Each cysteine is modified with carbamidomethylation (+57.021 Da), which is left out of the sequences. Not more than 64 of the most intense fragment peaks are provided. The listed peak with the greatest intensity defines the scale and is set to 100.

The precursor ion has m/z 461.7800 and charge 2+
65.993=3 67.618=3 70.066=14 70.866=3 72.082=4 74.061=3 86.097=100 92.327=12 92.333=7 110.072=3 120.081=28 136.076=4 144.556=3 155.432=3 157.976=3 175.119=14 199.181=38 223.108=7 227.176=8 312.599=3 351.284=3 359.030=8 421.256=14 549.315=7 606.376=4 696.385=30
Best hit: LLFQVFR, probability 0.95
Precursor error: +2.0 ppm; Intensity explained: 74%; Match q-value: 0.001; Source protein: Nuclear receptor coactivator 4 (Ncoa4, Q5U4H9); Location: 336-342; Taxon: Mus musculus; Neutral mass: 921.545 Da
Ion assignments:
mz,ion
72.082,immonium V
86.097,immonium L/I
120.081,immonium F
175.119,y(1)
199.181,a(2)
227.176,b(2)
421.256,y(3)
549.315,y(4)
696.385,y(5)

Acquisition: This one is from Mus musculus. Sample details: strain: LLCsr; tumor type: lung cancer; extract: membrane-enriched fraction. Proteins were proteolysed with trypsin. Instrument: Q Exactive; fragmentation: HCD.